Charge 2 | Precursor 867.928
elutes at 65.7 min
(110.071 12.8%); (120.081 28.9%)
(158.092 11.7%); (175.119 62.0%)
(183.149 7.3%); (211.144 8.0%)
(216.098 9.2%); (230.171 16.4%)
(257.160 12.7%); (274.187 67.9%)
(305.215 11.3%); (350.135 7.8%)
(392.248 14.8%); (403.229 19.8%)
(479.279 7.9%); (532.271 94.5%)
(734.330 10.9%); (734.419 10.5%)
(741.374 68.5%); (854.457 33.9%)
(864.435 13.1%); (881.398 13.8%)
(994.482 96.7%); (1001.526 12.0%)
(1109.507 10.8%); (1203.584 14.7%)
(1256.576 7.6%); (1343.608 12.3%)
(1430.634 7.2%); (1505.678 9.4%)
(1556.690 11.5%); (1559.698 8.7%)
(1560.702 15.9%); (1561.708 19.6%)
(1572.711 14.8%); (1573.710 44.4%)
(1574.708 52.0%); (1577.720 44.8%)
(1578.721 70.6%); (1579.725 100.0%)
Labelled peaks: y8 = 994.482; y4 = 532.271; b4 = 741.374; y2 = 274.187; y1 = 175.119; b5 = 854.457; immonium F = 120.081; y3 = 403.229; b1 = 392.248; b8 = 1203.584; y7 = 881.398; y2-NH3 = 257.160; y11 = 1343.608; b6 = 1001.526; y1-NH3 = 158.092; intact tag = 305.215; y6 = 734.330; y9 = 1109.507; b2 = 479.279; internal SFD = 350.135; y10 = 1256.576
What it could be: {"[TMTpro]-SSFDIFSDEEVR": "99%"}
Formula: C70[13C]7H116N16[15N]2O27
Calculated monoisotopic mass: 1733.8433 Da
Intensity explained: 57%
Residues whose order the peaks leave open: S7-D8

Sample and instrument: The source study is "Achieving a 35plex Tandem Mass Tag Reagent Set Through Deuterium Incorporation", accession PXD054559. The sample is from Homo sapiens. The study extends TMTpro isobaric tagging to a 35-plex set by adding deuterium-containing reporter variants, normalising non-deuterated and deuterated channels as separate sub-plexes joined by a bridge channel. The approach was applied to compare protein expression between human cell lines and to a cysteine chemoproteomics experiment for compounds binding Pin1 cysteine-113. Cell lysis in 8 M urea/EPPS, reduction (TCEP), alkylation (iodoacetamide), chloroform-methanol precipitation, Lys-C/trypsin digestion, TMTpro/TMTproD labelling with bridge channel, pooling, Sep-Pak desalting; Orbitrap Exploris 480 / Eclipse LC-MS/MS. The sample: material: cells. The proteins underwent trypsin digestion. Frag. method: HCD.